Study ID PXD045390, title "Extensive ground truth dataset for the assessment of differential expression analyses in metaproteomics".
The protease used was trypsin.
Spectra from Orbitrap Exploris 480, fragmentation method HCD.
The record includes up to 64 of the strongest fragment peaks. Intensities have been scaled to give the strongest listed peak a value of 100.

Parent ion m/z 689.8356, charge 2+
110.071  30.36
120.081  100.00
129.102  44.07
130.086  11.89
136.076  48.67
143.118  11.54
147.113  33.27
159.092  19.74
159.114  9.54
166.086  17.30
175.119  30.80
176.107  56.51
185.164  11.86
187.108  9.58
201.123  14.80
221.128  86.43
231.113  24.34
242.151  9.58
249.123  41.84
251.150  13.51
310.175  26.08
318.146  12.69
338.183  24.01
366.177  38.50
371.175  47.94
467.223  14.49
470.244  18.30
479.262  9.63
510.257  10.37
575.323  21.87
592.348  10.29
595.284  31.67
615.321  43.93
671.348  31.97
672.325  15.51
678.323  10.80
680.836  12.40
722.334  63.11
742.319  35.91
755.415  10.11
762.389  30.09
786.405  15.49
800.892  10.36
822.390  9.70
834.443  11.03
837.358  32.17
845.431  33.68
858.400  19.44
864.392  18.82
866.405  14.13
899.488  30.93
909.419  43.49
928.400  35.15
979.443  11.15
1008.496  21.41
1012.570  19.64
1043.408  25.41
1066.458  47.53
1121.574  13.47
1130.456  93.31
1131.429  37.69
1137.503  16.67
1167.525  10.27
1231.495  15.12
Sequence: C(cam)PLVM(ox)FPASGGAR
Probability correct: 99%
Elemental formula: C59H95N17O17S2; Calculated mass: 1377.6533 Da; Bond coverage: 6 of 12; Measured neutral mass: 1377.657 Da; Order not fixed by the main ion series: C1-P2, P7-A12
Fragment assignments:
120.081,imm F
175.119,y1
371.175,b3
470.244,b4
615.321,y7
680.836,precursor-H2O^2
762.389,y8
845.431,y9-CH4SO
909.419,y9
1008.496,y10
1121.574,y11
Probably co-isolated: FTSDWM(ox)QEYR [z=2] - b2 249.123, y2 338.183, y3 467.223, y4 595.284, y5 742.319, y6 928.400, y8 1130.456